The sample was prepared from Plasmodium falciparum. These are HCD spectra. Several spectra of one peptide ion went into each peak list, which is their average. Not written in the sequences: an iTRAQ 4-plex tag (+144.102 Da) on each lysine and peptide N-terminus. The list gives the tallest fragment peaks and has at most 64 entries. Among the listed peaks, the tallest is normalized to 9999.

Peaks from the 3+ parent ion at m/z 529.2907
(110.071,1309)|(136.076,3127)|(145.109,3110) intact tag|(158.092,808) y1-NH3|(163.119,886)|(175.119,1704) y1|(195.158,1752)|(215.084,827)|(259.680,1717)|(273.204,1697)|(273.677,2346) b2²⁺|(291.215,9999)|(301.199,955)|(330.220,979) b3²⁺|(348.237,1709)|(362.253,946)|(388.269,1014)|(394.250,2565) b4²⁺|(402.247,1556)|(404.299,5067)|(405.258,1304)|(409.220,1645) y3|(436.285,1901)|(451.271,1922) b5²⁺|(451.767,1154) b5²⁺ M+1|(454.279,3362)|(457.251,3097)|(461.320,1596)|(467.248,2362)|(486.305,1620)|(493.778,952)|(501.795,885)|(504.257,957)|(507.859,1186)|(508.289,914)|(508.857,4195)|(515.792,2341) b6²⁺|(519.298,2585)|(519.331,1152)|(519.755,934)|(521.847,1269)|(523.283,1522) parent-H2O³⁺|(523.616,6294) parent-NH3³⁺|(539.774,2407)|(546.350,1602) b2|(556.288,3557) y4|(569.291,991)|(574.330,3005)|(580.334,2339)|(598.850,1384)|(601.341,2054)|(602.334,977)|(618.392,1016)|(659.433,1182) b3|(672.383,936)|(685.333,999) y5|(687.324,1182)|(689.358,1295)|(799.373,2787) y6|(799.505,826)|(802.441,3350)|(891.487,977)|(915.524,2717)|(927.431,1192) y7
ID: KEIQNEFSFR
Probability correct: 0.99
Formula: C66[13C]6H112N18[15N]2O20
Monoisotopic mass: 1584.8504 Da
Intensity explained: 30%
Backbone bonds with an ion: 7 of 9